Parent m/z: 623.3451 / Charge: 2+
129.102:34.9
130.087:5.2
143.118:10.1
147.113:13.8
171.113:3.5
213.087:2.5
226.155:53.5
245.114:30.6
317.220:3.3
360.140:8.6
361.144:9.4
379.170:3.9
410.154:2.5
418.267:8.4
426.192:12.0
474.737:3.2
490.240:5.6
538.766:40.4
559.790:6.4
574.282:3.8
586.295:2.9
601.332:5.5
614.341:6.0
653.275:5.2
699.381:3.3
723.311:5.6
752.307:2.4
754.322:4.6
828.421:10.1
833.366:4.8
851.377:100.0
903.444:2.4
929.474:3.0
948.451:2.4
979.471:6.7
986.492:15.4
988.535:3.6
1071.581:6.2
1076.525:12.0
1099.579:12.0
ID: TRAEQLETGLK
P(correct): 99%
PTMs: none | Molecular formula: C52H92N16O19 | Calculated mass: 1244.6725 Da | Intensity explained: 27% | Bond coverage: 7 of 10 | Stretches of unproven order: T1-R2, A3-Q5
Interpreted peaks: 147.11 y1+ | 317.22 y3+ | 418.27 y4+ | 988.54 y9+ | 586.30 b5+ | 699.38 b6+ | 828.42 b7+ | 929.47 b8+ | 986.49 b9+ | 1099.58 b10+ | 129.10 y1-H2O+ | 130.09 y1-NH3+ | 1071.58 a10+ | 614.34 prec-H2O++

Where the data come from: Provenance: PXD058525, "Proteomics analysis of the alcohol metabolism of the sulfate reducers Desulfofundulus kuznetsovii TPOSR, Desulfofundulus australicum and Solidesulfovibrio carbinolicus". Mid-exponential cells pelleted, sonicated, reduced (DTT), urea-denatured, acrylamide-alkylated, protein aggregation capture on magnetic beads, on-bead trypsin digestion, C8 cleanup; label-free nLC-MS/MS on Orbitrap Exploris 480. Experimental condition: organism: Desulfofundulus kuznetsovii; strain: TPOSR; material: cells; genotype: wild type; treatment: electron donor: lactate (control); dose: 20 mM; time: mid-exponential phase; setting: 55 °C. The digesting enzyme was trypsin. MS/MS on Orbitrap Exploris 480, fragmentation by HCD.